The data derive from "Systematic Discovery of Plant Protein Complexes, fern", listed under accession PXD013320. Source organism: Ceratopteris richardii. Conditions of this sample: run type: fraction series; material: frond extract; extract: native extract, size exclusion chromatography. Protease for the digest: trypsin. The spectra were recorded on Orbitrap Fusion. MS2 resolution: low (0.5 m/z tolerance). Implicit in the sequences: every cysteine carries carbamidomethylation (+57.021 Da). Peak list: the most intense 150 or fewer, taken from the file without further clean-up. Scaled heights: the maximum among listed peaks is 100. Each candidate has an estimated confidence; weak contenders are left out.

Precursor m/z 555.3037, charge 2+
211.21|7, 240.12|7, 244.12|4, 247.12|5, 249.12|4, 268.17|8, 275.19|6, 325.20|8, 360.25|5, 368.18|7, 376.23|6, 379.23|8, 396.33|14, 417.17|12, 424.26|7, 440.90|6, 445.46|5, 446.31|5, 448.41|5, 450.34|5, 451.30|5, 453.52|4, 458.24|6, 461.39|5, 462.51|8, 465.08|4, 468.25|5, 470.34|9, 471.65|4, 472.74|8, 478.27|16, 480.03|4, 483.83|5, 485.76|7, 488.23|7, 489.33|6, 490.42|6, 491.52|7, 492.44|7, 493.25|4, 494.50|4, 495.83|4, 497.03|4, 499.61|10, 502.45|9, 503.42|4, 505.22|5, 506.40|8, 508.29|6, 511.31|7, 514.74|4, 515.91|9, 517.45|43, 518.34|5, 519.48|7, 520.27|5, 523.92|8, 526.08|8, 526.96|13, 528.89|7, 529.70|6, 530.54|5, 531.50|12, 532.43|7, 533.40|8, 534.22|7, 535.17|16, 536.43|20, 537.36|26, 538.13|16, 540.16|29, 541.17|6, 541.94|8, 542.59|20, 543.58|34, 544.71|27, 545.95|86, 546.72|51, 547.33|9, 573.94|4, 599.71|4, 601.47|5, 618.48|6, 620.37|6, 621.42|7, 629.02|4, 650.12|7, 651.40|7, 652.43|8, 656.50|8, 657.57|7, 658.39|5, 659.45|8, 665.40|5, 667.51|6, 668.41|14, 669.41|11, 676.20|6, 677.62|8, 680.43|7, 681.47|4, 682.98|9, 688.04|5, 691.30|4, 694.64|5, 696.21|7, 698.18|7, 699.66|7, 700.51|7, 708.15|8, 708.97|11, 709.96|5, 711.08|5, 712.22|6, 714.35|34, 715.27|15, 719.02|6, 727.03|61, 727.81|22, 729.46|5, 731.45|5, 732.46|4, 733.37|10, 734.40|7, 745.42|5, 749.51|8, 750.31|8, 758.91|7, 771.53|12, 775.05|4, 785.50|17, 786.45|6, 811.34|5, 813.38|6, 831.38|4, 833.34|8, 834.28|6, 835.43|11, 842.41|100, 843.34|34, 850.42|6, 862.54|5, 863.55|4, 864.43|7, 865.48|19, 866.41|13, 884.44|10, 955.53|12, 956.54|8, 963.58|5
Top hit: GPIGAYYLGAK, 99%
Formula: C53H80N12O14
Precursor error: +1.0 ppm
Intensity explained: 25%
Backbone bonds with an ion: 7 of 10
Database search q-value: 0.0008
Protein match: Glucose-6-phosphate 1-dehydrogenase (KP509_04G083200, A0A8T2UYT3)
Location: 664-674
Organism: Ceratopteris richardii
Peak labels: 842.41 (y8); 545.95 (parent-H2O++); 843.34 (y8 13C); 714.35 (y6); 785.50 (y7); 478.27 (y9++); 715.27 (y6 13C); 396.33 (b5); 526.96 (y10++); 955.53 (y9); 835.43 (b8); 956.54 (y9 13C); 268.17 (b3); 325.20 (b4); 786.45 (y7 13C); 275.19 (y3); 963.58 (b10)